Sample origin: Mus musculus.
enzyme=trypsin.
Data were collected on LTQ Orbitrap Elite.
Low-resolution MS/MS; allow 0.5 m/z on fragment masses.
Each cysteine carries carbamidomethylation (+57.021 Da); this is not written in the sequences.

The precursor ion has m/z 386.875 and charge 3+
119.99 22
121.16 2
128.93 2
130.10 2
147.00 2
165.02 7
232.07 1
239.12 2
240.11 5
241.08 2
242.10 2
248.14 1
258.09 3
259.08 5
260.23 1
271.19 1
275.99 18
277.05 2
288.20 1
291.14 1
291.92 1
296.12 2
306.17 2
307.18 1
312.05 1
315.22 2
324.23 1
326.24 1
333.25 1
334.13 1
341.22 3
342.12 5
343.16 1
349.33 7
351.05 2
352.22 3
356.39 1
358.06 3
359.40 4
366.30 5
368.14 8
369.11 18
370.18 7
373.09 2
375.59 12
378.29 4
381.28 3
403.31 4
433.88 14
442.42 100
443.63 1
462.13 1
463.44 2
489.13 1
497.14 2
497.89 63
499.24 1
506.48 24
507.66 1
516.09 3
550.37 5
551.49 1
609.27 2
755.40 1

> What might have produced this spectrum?
#1 FQWFFQKK (high, 99%)

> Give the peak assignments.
{"403.31": "y3", "550.37": "y4", "349.33": "y5^2", "442.42": "y6^2", "506.48": "y7^2", "609.27": "b4", "259.08": "b2-NH3", "275.99": "y4^2 or b2", "433.88": "b6-H2O^2 or y6-NH3^2", "497.89": "b7-H2O^2 or y7-NH3^2", "119.99": "imm F", "551.49": "y4 iso1"}

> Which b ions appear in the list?
b4.

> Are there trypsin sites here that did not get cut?
Cleavage was missed after K7, for a total of 1.